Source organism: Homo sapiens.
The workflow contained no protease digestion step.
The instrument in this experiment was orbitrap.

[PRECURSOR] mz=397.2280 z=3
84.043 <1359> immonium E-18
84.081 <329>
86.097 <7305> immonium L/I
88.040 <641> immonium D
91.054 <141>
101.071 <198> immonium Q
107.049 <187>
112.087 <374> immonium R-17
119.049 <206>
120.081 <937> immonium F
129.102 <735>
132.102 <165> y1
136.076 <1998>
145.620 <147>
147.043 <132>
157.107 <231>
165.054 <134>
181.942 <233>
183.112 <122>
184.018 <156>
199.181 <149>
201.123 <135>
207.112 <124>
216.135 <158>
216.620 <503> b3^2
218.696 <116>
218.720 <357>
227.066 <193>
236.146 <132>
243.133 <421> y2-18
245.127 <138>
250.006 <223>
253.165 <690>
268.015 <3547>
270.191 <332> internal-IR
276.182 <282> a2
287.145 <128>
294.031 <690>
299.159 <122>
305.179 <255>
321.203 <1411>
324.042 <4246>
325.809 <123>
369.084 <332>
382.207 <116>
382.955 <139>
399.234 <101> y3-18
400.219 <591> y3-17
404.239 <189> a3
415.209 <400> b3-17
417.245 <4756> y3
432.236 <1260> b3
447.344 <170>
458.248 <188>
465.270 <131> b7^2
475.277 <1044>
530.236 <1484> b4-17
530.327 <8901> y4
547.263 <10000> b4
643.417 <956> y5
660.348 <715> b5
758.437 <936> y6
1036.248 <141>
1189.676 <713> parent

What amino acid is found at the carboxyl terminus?
Leucine or isoleucine, i.e. L/I.

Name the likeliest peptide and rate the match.
RFQDLIREL (prob. 0.99)

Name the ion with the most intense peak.
It is b4 at m/z 547.263: the first 4 residues (RFQD), charge 1+.

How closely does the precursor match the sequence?
The error is +0.6 ppm, given a calculated m/z of 397.2278.

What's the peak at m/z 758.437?
That's y6 at m/z 758.437, in other words the last 6 residues (DLIREL), charge 1+.